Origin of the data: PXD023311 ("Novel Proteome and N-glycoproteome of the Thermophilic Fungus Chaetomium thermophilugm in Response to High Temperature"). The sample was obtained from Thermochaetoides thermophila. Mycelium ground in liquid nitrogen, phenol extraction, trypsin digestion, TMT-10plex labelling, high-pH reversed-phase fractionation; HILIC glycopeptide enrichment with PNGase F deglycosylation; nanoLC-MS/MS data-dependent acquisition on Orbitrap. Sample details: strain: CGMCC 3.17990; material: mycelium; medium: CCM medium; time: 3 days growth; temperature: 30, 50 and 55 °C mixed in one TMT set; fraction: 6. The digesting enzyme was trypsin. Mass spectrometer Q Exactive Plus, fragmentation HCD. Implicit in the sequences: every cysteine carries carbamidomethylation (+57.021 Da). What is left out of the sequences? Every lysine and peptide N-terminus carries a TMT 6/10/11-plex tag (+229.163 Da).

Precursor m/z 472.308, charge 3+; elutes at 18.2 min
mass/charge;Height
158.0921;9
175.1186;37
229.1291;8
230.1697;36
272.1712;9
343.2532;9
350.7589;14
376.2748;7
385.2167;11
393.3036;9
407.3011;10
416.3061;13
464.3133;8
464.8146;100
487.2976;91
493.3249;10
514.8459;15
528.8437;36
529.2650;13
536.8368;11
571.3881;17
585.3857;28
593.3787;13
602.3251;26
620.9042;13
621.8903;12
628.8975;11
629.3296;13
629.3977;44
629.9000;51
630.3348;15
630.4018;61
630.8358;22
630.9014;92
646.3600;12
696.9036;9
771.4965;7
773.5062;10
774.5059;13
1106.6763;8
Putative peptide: LKIN[+0.9840]GALAR - 0.99
Modified residues: deamidation on N4
Chemical formula: C58[13C]8H117N15[15N]2O16
Calculated monoisotopic mass: 1413.9073 Da
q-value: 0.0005
Assignments: 175.1186 = y(1), 487.2976 = y(5), 602.3251 = y(6), 536.8368 = y(8)++, 343.2532 = b(1), 350.7589 = b(2)++, 407.3011 = b(3)++, 464.8146 = b(4)++, 493.3249 = b(5)++, 528.8437 = b(6)++, 585.3857 = b(7)++, 620.9042 = b(8)++, 158.0921 = y(1)-NH3, 229.1291 = y(2)-NH3, 230.1697 = cleaved tag